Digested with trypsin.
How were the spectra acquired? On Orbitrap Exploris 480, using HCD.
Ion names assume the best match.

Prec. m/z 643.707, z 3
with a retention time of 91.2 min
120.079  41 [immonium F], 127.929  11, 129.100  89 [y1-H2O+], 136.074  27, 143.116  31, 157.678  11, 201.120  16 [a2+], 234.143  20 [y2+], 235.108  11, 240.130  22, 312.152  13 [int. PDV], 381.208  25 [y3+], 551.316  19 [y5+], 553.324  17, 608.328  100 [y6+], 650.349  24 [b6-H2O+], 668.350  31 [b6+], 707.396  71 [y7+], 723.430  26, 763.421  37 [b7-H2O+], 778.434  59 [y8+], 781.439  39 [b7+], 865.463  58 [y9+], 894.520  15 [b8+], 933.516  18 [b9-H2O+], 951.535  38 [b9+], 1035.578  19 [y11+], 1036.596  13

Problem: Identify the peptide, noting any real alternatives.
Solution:
1) EVKPDVLLGLSAVGGLFSK, very high

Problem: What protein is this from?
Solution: NAD-dependent malic enzyme 1, mitochondrial (NAD-ME1, Q9SIU0), residues 425 to 443.